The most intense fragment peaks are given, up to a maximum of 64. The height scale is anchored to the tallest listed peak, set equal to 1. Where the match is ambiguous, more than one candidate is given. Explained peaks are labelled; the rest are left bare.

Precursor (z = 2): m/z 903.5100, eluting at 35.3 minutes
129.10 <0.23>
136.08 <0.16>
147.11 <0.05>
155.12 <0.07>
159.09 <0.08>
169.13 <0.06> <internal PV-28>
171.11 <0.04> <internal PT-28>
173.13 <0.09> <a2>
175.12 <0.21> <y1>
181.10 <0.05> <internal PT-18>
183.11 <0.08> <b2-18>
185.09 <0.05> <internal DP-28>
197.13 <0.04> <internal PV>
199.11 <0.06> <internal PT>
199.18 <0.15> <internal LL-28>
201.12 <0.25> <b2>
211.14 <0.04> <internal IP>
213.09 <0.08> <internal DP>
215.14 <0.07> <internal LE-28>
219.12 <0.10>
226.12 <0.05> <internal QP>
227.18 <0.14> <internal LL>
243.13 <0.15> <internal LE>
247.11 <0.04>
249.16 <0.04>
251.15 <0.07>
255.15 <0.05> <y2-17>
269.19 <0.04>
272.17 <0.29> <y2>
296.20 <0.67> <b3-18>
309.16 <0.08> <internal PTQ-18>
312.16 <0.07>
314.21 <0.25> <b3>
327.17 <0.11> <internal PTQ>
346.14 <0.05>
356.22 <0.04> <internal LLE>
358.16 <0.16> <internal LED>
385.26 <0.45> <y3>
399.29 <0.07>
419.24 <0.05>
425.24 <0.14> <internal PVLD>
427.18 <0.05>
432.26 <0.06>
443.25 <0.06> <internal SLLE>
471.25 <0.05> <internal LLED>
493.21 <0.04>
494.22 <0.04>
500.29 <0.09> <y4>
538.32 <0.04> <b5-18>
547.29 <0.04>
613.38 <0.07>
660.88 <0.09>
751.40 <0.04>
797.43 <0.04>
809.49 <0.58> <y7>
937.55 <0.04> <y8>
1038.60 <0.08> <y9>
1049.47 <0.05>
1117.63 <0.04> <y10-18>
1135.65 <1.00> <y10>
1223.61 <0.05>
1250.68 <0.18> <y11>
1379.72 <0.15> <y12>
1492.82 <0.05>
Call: LSLLEDPTQPVLDIPR, 0.99
Explained intensity: 78%
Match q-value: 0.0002
Protein: Uncharacterized protein (NITMOv2_0074, A0A0K2G6C3)
Observed mass: 1805.005 Da
Residues the ladder does not order: L1-S2, P10-L12

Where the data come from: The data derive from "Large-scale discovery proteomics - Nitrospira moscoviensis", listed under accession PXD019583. The sample is from Nitrospira moscoviensis. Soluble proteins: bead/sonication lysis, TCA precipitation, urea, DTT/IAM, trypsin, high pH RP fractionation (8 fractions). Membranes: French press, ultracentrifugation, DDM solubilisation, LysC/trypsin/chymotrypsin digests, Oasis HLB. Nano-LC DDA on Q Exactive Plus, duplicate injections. The sample: strain: M-1; genome: NZ_CP011801.1; material: cells; medium: NOB mineral salts medium with nitrite; setting: membrane bioreactor, steady state; extract: membrane protein fraction (DDM solubilised). Digestion protease: trypsin.